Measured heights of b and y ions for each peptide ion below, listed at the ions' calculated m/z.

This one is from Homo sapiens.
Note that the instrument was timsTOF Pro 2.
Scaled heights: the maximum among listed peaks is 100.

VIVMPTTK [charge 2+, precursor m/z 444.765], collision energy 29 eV
248.160 100 y2
349.208 85 y3
446.261 57 y4
577.301 85 y5
676.370 69 y6
789.454 62 y7

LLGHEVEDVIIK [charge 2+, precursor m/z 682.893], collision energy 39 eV
260.197 60 y2
284.197 65 b3
421.256 63 b4
550.298 52 b5
587.376 58 y5
649.367 43 b6
778.409 24 b7
815.487 43 y7
893.436 100 b8
944.530 37 y8
992.505 44 b9
1081.589 17 y9
1105.589 20 b10
1138.610 18 y10
1218.673 51 b11

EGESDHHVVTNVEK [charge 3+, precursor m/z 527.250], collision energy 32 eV
396.649 70 b7++
489.267 97 y4
589.302 81 y10++
590.314 63 y5
603.263 82 b11++
632.818 87 y11++
652.797 100 b12++
689.383 44 y6
725.850 67 y13++
788.451 82 y7
990.428 91 b9